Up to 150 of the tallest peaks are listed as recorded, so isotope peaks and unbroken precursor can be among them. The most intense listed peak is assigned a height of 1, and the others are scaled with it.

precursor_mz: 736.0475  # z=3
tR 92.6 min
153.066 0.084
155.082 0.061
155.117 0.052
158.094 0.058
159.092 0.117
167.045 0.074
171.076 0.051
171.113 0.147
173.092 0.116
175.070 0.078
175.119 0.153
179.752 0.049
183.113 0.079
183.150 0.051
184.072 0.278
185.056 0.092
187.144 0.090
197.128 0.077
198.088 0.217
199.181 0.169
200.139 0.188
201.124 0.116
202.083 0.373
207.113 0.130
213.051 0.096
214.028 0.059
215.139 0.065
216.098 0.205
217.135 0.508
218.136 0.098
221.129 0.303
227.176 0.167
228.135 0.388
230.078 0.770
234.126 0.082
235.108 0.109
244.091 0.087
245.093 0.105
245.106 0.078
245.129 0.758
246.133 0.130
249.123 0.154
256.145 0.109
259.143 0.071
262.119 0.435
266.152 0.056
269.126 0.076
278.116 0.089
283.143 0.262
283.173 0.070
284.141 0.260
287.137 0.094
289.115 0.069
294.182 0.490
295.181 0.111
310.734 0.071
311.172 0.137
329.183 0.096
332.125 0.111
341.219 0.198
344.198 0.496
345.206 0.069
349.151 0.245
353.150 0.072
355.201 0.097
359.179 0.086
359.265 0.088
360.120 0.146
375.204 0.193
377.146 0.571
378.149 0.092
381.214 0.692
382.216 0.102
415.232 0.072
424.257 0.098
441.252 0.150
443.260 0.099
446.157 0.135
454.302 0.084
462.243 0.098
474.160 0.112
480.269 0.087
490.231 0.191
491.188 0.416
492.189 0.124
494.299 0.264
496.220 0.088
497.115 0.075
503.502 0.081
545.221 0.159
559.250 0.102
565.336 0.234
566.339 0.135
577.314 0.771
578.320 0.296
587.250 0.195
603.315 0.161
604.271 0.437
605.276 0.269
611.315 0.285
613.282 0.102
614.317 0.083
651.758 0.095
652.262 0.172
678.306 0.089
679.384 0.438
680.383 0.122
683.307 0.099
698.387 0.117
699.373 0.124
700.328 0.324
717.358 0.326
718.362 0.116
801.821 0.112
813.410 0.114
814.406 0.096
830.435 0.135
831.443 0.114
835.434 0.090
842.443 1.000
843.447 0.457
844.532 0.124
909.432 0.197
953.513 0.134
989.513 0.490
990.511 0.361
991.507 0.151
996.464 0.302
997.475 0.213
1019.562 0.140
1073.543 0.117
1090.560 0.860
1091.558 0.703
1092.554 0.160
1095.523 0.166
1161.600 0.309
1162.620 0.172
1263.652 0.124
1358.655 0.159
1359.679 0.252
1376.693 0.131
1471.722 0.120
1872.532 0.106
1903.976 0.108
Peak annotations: 294.182 -> y2; 381.214 -> y3; 494.299 -> y4; 565.336 -> y5; 283.173 -> y5++; 679.384 -> y6; 842.443 -> y7; 989.513 -> y8; 1090.560 -> y9; 1161.600 -> y10; 1376.693 -> y12; 230.078 -> b2; 377.146 -> b3; 491.188 -> b4; 604.271 -> b5; 717.358 -> b6; 830.435 -> b7; 213.051 -> b2-NH3; 360.120 -> b3-NH3; 474.160 -> b4-NH3; 587.250 -> b5-NH3; 700.328 -> b6-NH3; 813.410 -> b7-NH3; 202.083 -> a2; 349.151 -> a3; 155.082 -> TA-H2O internal; 173.092 -> TA internal; 183.113 -> LS-H2O internal; 198.088 -> NT-H2O internal; 199.181 -> IL-CO internal; 200.139 -> NI-CO internal; 201.124 -> LS internal; 207.113 -> SF-CO internal; 216.098 -> NT internal; 221.129 -> TF-CO internal; 227.176 -> IL internal; 228.135 -> NI internal; 234.126 -> FN-CO internal; 235.108 -> SF internal; 249.123 -> TF internal; 262.119 -> FN internal; 269.126 -> NTA-H2O internal; 278.116 -> YN internal; 287.137 -> NTA internal; 311.172 -> LNT-H2O internal; 329.183 -> LNT internal; 341.219 -> NIL internal; 375.204 -> FNI internal; 454.302 -> NILL internal; 490.231 -> DFNI internal; 496.220 -> FYNA internal; 378.149 -> b3 M+1; 382.216 -> y3 M+1; 492.189 -> b4 M+1; 566.339 -> y5 M+1; 605.276 -> b5 M+1; 680.383 -> y6 M+1; 718.362 -> b6 M+1; 831.443 -> b7 M+1; 843.447 -> y7 M+1; 990.511 -> y8 M+1; 991.507 -> y8 M+2; 1091.558 -> y9 M+1; 1092.554 -> y9 M+2
Candidate sequences:
1) NDFNILLNTATFYNALSFK (confidence 0.99)
Bond coverage: 15 of 18 | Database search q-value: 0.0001 | Measured neutral mass: 2205.121 Da | Order not fixed by the main ion series: N1-D2, N8-T9, F18-K19

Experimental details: Enzymatic digestion was performed using trypsin. Fragmentation | HCD.